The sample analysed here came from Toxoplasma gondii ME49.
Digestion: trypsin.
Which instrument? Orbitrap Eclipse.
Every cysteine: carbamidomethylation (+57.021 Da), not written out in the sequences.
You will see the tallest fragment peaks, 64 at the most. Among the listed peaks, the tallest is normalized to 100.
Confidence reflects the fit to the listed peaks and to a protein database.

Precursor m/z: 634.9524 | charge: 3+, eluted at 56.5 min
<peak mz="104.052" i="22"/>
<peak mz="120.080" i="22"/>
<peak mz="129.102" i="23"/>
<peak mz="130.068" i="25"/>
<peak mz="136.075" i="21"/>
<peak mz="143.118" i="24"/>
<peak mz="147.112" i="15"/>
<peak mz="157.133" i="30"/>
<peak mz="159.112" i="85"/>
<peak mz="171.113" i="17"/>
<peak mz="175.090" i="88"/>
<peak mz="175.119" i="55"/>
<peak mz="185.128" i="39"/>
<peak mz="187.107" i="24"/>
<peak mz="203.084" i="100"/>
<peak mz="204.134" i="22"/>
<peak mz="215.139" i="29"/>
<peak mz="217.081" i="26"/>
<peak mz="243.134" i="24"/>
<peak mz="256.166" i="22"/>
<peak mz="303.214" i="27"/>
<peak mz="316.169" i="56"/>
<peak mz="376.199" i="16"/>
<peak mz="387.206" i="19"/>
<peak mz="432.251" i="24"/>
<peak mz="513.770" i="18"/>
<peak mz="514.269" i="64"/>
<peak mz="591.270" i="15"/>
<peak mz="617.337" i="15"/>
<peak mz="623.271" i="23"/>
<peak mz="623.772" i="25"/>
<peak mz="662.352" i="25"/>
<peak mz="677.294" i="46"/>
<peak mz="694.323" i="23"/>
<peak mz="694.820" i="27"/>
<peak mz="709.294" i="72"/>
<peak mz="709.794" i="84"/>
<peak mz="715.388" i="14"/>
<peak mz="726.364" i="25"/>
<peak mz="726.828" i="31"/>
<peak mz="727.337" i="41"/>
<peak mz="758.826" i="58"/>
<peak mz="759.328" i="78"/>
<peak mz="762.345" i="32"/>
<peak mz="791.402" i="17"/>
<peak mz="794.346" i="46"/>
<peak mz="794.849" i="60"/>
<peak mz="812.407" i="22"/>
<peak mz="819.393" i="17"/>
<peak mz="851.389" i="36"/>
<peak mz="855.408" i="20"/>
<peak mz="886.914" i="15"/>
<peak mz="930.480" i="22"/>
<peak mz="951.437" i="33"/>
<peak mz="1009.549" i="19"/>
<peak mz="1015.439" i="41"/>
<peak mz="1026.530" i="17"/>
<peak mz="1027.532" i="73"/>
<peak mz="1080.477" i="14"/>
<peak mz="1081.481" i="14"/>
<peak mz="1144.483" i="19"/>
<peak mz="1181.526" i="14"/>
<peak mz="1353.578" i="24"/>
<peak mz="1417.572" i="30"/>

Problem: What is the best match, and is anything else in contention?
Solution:
1) MALAVGDTECEFM(+15.99)EKR | 0.99

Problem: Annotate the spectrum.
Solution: y1 +R 175.119 | y2 +K 303.214 | y3 +E 432.251 | y5 +FM(+15.99) 726.364 | y6 +E 855.408 | y7 +C 1015.439 | y8 +E 1144.483 | y9²⁺ +T 623.271 | y11 +GD 1417.572 | y11²⁺ 709.294 | y12²⁺ +V 758.826 | y13²⁺ +A 794.346 | y15³⁺ +AL 591.270 | b2 +MA 203.084 | b3 +L 316.169 | b4 +A 387.206 | y6-CH4SO 791.402 | y7-CH4SO 951.437 | y8-CH4SO 1080.477 | y9-CH4SO 1181.526 | y11-CH4SO 1353.578 | y11-CH4SO²⁺ 677.294 | y12-CH4SO²⁺ 726.828 | y13-CH4SO²⁺ 762.345 | a2 175.090 | internal ALA 256.166 | imm(M) 104.052 | imm(F) 120.080 | y9²⁺ M+1 623.772 | y11²⁺ M+1 709.794 | y12²⁺ M+1 759.328 | y13²⁺ M+1 794.849 | y8-CH4SO M+1 1081.481